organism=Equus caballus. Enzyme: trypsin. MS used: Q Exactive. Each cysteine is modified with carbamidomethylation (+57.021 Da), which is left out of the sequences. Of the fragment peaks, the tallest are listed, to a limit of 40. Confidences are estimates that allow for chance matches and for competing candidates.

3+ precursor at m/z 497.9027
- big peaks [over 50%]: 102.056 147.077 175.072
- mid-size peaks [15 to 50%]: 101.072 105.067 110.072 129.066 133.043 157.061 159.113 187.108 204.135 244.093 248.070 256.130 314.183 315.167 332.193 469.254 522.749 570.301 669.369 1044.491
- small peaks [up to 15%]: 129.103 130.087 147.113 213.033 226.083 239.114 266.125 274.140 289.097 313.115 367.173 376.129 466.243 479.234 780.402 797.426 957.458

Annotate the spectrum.
147.11 → y1 +K
204.14 → y2 +G
332.19 → y3 +Q
469.25 → y4 +H
570.30 → y5 +T
669.37 → y6 +V
797.43 → y7 +Q
957.46 → y8 +C
479.23 → y8 2+
1044.49 → y9 +S
522.75 → y9 2+
175.07 → b2 +SS
129.10 → y1-H2O
130.09 → y1-NH3
187.11 → y2-NH3
314.18 → y3-H2O
315.17 → y3-NH3
780.40 → y7-NH3
157.06 → b2-H2O
244.09 → b3-H2O
147.08 → a2
239.11 → int TH
248.07 → int SC
256.13 → int SSV-H2O
266.13 → int HQ
274.14 → int SSV
289.10 → int CQ
367.17 → int THQ
376.13 → int SCQ
466.24 → int QVTH
101.07 → immonium Q
110.07 → immonium H
133.04 → immonium C(cam)

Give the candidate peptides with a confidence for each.
SSSSVSCQVTHQGK [99%]

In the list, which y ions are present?
y1, y2, y3, y4, y5, y6, y7, y8 and y9.